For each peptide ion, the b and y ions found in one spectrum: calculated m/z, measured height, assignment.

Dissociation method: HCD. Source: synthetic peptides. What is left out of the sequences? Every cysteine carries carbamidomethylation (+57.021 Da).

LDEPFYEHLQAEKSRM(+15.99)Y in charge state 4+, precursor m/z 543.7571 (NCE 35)
1278.626[0.027] y10,1141.567[0.065] y9,1028.483[0.190] y8,907.930[0.379] y14²⁺,
900.424[0.234] y7,859.404[0.533] y13²⁺,829.387[0.113] y6,785.870[0.747] y12²⁺,
704.338[0.369] y11²⁺,700.345[0.197] y5,639.817[0.440] y10²⁺,615.304[0.065] b15³⁺,
605.623[1.000] y14³⁺,573.272[0.168] y13³⁺,572.250[0.235] y4,571.287[0.195] y9²⁺,
524.249[0.137] y12³⁺,514.745[0.074] y8²⁺,485.218[0.042] y3,450.716[0.079] y7²⁺,
426.880[0.056] y10³⁺,415.197[0.032] y6²⁺,358.161[0.088] b3,350.676[0.076] y5²⁺,
234.120[0.069] y5³⁺,229.118[0.880] b2,182.081[0.829] y1

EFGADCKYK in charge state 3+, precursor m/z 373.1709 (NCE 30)
841.387[0.088] y7,784.366[0.048] y6,713.329[0.785] y5,598.302[0.434] y4,
494.731[0.037] y8²⁺,438.271[0.181] y3,421.197[1.000] y7²⁺,392.687[0.430] y6²⁺,
357.168[0.481] y5²⁺,310.176[0.327] y2,299.655[0.510] y4²⁺,219.639[0.007] y3²⁺,
147.113[0.265] y1

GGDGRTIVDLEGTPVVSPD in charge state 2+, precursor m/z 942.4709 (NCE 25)
1654.865[0.084] y16,1653.844[0.187] b17,1566.812[0.256] b16,1467.744[0.157] b15,
1271.623[0.413] b13,1227.610[0.030] y12,1170.575[0.039] b12,1128.542[0.007] y11,
1113.553[0.130] b11,1013.515[0.008] y10,984.511[0.073] b10,900.431[0.016] y9,
875.952[0.013] b18²⁺,871.427[0.089] b9,827.936[0.080] y16²⁺,827.426[0.155] b17²⁺,
783.910[0.117] b16²⁺,771.388[0.029] y8,756.400[0.096] b8,734.376[0.134] b15²⁺,
714.367[0.017] y7,684.841[0.069] b14²⁺,657.331[0.044] b7,636.315[0.081] b13²⁺,
613.319[0.379] y6,585.791[0.017] b12²⁺,557.280[0.014] b11²⁺,544.247[0.009] b6,
443.200[0.012] b5,417.198[0.063] y4,318.130[0.655] y3,231.098[1.000] y2,
134.045[0.005] y1

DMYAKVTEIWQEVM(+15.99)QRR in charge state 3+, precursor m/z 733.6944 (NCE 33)
1051.513[0.044] b9,977.004[0.343] y15²⁺,938.429[0.032] b8,895.473[0.656] y14²⁺,
859.954[0.589] y13²⁺,809.386[0.019] b7,795.906[1.000] y12²⁺,746.372[0.706] y11²⁺,
708.339[0.160] b6,705.382[0.036] y5,695.848[0.103] y10²⁺,631.327[0.147] y9²⁺,
609.270[0.038] b5,574.785[0.051] y8²⁺,481.745[0.020] y7²⁺,481.175[0.188] b4,
459.279[0.015] y3,410.138[0.671] b3,353.195[0.068] y5²⁺,247.075[0.924] b2,
175.119[0.365] y1

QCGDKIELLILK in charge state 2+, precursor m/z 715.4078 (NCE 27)
1301.750[0.031] y11,1283.703[0.115] b11,1170.619[0.277] b10,1141.719[0.423] y10,
1084.698[0.030] y9,1057.535[0.263] b9,969.671[0.213] y8,944.451[0.096] b8,
841.576[0.238] y7,831.367[0.083] b7,728.492[0.232] y6,702.324[0.088] b6,
651.378[0.396] y11²⁺,642.355[0.077] b11²⁺,599.449[0.161] y5,589.240[0.032] b5,
585.813[0.253] b10²⁺,571.363[0.088] y10²⁺,542.852[0.025] y9²⁺,529.271[0.327] b9²⁺,
486.365[0.124] y4,485.339[0.098] y8²⁺,472.729[0.126] b8²⁺,461.145[0.064] b4,
373.281[0.359] y3,346.118[0.038] b3,289.096[0.205] b2,260.197[1.000] y2,
147.113[0.505] y1

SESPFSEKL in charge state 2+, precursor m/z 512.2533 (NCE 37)
807.425[0.202] y7,720.393[0.267] y6,623.340[0.246] y5,548.235[0.088] b5,
476.271[0.318] y4,404.216[0.014] y7²⁺,389.239[0.078] y3,360.700[0.213] y6²⁺,
312.174[0.008] y5²⁺,304.114[0.104] b3,260.197[0.326] y2,217.082[1.000] b2,
132.102[0.075] y1

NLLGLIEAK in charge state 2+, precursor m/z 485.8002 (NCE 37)
856.550[0.022] y8,753.451[0.049] b7,743.466[0.729] y7,630.382[0.980] y6,
573.361[0.136] y5,511.324[0.009] b5,460.277[0.504] y4,398.240[0.030] b4,
347.193[0.685] y3,341.218[0.357] b3,228.134[0.876] b2,218.150[1.000] y2,
147.113[0.333] y1

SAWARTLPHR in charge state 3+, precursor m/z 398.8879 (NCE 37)
673.342[0.049] b6,623.362[0.240] y5,572.294[0.075] b5,554.312[0.156] y9²⁺,
522.315[0.098] y4,518.794[0.603] y8²⁺,510.772[0.043] b9²⁺,425.754[0.354] y7²⁺,
416.193[0.008] b4,409.231[0.683] y3,390.235[0.043] y6²⁺,345.156[0.012] b3,
312.178[0.176] y2,205.119[0.082] y3²⁺,175.119[1.000] y1,159.076[0.238] b2,
156.593[0.008] y2²⁺

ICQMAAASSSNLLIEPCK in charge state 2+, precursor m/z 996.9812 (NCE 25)
1591.782[0.140] y15,1460.741[0.657] y14,1460.724[0.657] b14,1389.704[0.910] y13,
1318.667[0.830] y12,1247.630[1.000] y11,1160.598[0.408] y10,759.407[0.112] y6,
746.332[0.179] b7,675.295[0.346] b6,646.323[0.155] y5,604.258[0.400] b5,
533.239[0.638] y4,404.196[0.924] y3,402.181[0.333] b3,274.122[0.189] b2

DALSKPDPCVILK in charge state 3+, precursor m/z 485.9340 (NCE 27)
1156.639[0.006] y10,1083.514[0.003] b10,1069.607[0.011] y9,984.445[0.006] b9,
941.512[0.712] y8,844.460[0.033] y7,824.415[0.003] b8,729.433[0.356] y6,
727.362[0.033] b7,670.884[0.041] y12²⁺,635.365[1.000] y11²⁺,632.380[0.046] y5,
612.335[0.010] b6,578.823[0.550] y10²⁺,535.307[0.234] y9²⁺,472.349[0.061] y4,
471.260[0.183] y8²⁺,422.733[0.004] y7²⁺,387.187[0.015] b4,373.281[0.050] y3,
365.220[0.130] y6²⁺,300.155[0.052] b3,260.197[0.078] y2,187.071[0.458] b2,
147.113[0.072] y1

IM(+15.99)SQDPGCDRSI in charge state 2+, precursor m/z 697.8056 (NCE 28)
1134.484[0.477] y10,1047.452[0.044] y9,919.394[0.171] y8,804.367[1.000] y7,
707.314[0.040] y6,650.293[0.032] y5,641.264[0.052] y11²⁺,632.258[0.029] b11²⁺,
591.244[0.112] b5,490.262[0.056] y4,476.217[0.032] b4,402.687[0.018] y7²⁺,
375.235[0.056] y3,348.159[0.067] b3,261.127[0.288] b2

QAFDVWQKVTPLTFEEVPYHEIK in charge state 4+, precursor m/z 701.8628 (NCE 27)
1290.636[0.081] y10,1203.616[0.053] b10,1143.568[0.101] y9,1014.525[0.156] y8,
901.472[0.072] y15²⁺,885.483[0.135] y7,851.938[0.178] y14²⁺,831.438[0.077] b14²⁺,
820.093[0.065] y20³⁺,801.414[0.465] y13²⁺,786.414[1.000] y6,781.751[0.076] y19³⁺,
748.728[0.083] y18³⁺,696.346[0.174] y11²⁺,689.362[0.097] y5,645.822[0.216] y10²⁺,
602.311[0.049] b10²⁺,572.288[0.071] y9²⁺,561.267[0.087] b5,534.612[0.105] y13³⁺,
526.298[0.076] y4,443.245[0.129] y7²⁺,393.711[0.305] y6²⁺,260.197[0.096] y2,
200.103[0.075] b2,147.113[0.089] y1